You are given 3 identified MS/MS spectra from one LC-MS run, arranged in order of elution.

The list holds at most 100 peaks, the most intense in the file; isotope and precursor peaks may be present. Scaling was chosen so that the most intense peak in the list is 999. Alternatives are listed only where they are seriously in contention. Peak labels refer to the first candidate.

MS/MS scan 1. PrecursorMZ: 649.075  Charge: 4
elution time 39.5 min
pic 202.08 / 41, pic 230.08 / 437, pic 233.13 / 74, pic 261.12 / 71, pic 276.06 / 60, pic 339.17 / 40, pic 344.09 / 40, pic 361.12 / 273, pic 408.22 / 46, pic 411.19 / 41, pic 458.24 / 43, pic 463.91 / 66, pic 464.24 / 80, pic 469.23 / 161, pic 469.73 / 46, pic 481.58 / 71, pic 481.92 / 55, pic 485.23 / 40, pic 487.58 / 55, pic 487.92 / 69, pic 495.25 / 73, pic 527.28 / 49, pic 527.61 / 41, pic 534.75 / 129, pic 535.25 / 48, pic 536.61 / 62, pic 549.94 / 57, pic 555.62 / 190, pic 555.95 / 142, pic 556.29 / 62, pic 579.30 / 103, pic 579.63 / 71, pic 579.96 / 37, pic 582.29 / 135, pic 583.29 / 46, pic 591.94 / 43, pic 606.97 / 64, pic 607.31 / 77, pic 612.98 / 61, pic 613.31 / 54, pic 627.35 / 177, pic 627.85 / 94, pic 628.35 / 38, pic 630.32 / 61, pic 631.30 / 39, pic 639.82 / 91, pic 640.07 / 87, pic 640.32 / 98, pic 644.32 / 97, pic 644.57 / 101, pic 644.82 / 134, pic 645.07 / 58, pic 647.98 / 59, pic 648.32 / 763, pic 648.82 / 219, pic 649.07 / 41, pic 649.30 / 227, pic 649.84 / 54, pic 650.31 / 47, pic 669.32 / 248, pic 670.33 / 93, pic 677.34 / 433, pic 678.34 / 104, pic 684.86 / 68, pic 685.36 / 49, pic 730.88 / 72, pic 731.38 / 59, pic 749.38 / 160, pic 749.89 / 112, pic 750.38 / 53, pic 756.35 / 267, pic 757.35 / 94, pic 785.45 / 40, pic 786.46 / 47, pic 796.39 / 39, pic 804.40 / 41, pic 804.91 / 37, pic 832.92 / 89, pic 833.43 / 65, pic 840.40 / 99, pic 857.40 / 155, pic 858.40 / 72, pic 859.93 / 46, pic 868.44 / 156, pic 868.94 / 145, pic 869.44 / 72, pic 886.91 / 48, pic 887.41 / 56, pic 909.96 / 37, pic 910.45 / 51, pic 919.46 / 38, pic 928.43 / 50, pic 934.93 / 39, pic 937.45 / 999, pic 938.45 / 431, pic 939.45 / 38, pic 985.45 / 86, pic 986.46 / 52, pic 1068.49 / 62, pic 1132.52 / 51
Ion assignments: 756.35 (y8) | 669.32 (y7) | 648.82 (parent 4+) | 555.62 (b15 3+) | 868.44 (b16 2+) | 857.40 (y9) | 868.94 (b16 2+ isotope) | 555.95 (b15 3+ isotope) | 582.29 (y6) | 644.82 (parent-NH3 4+ isotope) | 579.30 (b16 3+) | 644.57 (parent-NH3 4+) | 644.32 (parent-H2O 4+) | 757.35 (y8 isotope) | 670.33 (y7 isotope) | 832.92 (b15 2+) | 985.45 (y11) | 464.24 (b12 3+ isotope) | 495.25 (y5) | 730.88 (b13 2+) | 858.40 (y9 isotope) | 869.44 (b16 2+ 2nd isotope) | 579.63 (b16 3+ isotope) | 463.91 (b12 3+) | 536.61 (b14 3+) | 556.29 (b15 3+ 2nd isotope) | 612.98 (b17 3+) | 731.38 (b13 2+ isotope) | 645.07 (parent-NH3 4+ 2nd isotope) | 487.58 (b13 3+) | 613.31 (b17 3+ isotope) | 986.46 (y11 isotope) | 1132.52 (y12) | 910.45 (b17-NH3 2+) | 928.43 (y10) | 859.93 (b16-NH3 2+) | 408.22 (y4) | 583.29 (y6 isotope) | 804.40 (b14 2+) | 579.96 (b16 3+ 2nd isotope) | 804.91 (b14 2+ isotope) | 909.96 (b17-H2O 2+)
Candidates, best first:
* KEEPKLPQQSHSAFGATSSSSGFGK picked at isotope +1 [good, 90%]
Calculated mass: 2591.2616 Da
Order not fixed by the main ion series: K1-S12, G22-K25

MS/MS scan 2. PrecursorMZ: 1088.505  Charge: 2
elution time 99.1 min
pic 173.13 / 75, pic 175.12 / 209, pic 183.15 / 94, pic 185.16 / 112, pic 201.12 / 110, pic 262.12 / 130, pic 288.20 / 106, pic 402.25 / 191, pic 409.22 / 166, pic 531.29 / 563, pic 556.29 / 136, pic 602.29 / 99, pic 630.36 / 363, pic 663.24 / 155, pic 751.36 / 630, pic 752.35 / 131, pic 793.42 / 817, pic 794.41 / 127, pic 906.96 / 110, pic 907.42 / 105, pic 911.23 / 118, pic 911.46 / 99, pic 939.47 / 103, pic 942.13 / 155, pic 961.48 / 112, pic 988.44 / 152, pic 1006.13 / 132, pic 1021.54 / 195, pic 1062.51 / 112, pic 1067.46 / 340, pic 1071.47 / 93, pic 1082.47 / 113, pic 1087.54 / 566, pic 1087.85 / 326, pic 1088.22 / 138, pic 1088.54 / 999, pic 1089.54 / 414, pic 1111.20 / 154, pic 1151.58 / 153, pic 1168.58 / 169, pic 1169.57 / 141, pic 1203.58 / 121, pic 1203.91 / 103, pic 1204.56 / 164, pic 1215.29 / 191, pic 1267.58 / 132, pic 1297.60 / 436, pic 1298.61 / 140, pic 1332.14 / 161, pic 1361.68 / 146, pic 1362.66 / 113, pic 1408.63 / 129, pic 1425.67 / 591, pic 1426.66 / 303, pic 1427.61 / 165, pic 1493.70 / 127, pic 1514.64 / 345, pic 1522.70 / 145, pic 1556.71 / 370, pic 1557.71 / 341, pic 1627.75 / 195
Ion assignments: 793.42 (y6) | 1425.67 (y11) | 531.29 (y4) | 1297.60 (y10) | 1556.71 (y12) | 630.36 (y5) | 1557.71 (y12 isotope) | 175.12 (y1) | 1021.54 (y8) | 1627.75 (y13) | 402.25 (y3) | 1168.58 (y9) | 988.44 (y16 2+) | 1361.68 (y11-CH4SO) | 1298.61 (y10 isotope) | 262.12 (internal FN) | 1408.63 (y11-NH3) | 201.12 (b2) | 288.20 (y2) | 602.29 (b6-H2O) | 173.13 (a2)
Candidates, best first:
* SIFNSAMQEM(ox)EVYVENIR [firm, 99%]
Calculated mass: 2174.9976 Da
Order not fixed by the main ion series: S1-I2, F3-S5, E11-V12

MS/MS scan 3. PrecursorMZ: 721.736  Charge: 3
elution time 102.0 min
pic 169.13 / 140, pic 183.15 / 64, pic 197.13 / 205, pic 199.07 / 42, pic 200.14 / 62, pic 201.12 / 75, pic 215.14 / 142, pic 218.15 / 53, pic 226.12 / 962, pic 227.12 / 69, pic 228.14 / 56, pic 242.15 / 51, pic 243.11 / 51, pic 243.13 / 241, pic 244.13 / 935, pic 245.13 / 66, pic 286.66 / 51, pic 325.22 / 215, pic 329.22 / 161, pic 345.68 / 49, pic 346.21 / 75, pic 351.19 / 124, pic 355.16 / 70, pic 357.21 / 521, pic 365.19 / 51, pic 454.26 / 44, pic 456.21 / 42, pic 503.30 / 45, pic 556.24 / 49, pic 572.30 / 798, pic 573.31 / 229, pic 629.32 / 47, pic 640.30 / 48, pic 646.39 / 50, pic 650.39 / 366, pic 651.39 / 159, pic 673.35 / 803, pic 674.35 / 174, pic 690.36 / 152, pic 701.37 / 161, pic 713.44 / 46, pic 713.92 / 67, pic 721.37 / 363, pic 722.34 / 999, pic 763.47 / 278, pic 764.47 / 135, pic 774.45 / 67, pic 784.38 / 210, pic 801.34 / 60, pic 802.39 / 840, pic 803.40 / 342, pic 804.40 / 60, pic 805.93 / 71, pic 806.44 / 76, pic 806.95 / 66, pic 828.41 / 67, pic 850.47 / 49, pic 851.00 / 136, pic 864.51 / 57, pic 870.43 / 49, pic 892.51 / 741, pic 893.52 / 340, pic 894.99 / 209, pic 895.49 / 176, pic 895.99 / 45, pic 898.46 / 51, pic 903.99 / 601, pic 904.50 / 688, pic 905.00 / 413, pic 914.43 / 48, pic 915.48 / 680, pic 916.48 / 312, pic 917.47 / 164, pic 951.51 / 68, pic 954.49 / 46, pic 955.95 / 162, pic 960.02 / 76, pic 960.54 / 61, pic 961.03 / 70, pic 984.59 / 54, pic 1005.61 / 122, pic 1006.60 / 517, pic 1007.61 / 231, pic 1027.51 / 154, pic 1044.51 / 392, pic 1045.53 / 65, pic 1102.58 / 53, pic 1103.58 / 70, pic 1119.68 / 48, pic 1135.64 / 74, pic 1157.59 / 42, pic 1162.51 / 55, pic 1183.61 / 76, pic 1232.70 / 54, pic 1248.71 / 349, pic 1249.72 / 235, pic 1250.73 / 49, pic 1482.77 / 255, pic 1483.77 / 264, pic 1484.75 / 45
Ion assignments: 226.12 (b2-H2O) | 244.13 (b2) | 802.39 (y7) | 673.35 (y6) | 572.30 (y5) | 904.50 (y16 2+ isotope) | 915.48 (y8) | 903.99 (y16 2+) | 357.21 (b3) | 1006.60 (b9) | 905.00 (y16 2+ 2nd isotope) | 1044.51 (y9) | 650.39 (internal PVKPVE) | 1248.71 (b11) | 803.40 (y7 isotope) | 916.48 (y8 isotope) | 1483.77 (y13 isotope) | 1482.77 (y13) | 243.13 (internal EI) | 1249.72 (b11 isotope) | 1007.61 (b9 isotope) | 573.31 (y5 isotope) | 325.22 (internal PVK) | 784.38 (y7-H2O) | 894.99 (y16-H2O 2+) | 197.13 (internal PV) | 895.49 (y16-H2O 2+ isotope) | 674.35 (y6 isotope) | 917.47 (y8 2nd isotope) | 329.22 (a3) | 651.39 (internal PVKPVE isotope) | 1027.51 (y9-NH3) | 215.14 (internal EI-CO) | 169.13 (internal PV-CO) | 806.44 (y14 2+ isotope) | 346.21 (y3) | 201.12 (y2-NH3) | 805.93 (y14 2+) | 355.16 (internal PEQ) | 227.12 (b2-H2O isotope) | 245.13 (b2 isotope) | 200.14 (y2-H2O) | 804.40 (y7 2nd isotope) | 218.15 (y2) | 898.46 (y8-NH3) | 286.66 (y5 2+) | 1250.73 (b11 2nd isotope) | 1119.68 (b10) | 895.99 (y16-H2O 2+ 2nd isotope) | 454.26 (b4) | 456.21 (internal TPEQ)
Candidates, best first:
* (carb)-SLLPVKPVEIEIETPEQAK [firm, 99%]
Calculated mass: 2162.1835 Da
Order not fixed by the main ion series: S1-L2, P7-E9, P15-E16, A18-K19

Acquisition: The specimen is from Homo sapiens. Sample details: strain: U2OS; treatment: hydroxyurea; time: 24 h; extract: His10-SUMO-2 conjugate purification (denaturing). The enzyme used for digestion was trypsin. Frag. method: HCD.